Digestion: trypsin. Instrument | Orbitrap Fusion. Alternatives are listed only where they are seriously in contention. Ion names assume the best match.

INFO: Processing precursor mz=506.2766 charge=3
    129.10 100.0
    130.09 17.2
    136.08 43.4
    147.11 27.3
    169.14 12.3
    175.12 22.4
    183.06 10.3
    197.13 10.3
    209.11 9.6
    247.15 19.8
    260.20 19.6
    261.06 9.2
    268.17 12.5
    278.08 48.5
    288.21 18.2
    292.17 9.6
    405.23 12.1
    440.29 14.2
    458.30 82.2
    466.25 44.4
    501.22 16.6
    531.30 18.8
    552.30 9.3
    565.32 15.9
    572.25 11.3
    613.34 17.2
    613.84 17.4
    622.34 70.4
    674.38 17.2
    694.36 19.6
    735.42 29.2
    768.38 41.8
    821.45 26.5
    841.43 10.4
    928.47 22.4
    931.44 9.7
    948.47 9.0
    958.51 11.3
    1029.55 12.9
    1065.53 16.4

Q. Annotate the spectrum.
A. 147.11 (y1 +K), 260.20 (y2 +L), 458.30 (y4 +PT), 674.38 (y6 +TD), 821.45 (y7 +F), 958.51 (y8 +H), 1029.55 (y9 +A), 613.34 (y11^2+ +PV), 292.17 (b2 +KY), 129.10 (y1-H2O), 130.09 (y1-NH3), 440.29 (y4-H2O), 268.17 (int(PVA)), 405.23 (int(PVAH)), 501.22 (int(HFTD)), 552.30 (int(PVAHF)), 136.08 (Y immonium), 613.84 (y11^2+ 13C)

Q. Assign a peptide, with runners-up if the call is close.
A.
- KYPVAHFTDPTLK (prob. 99%)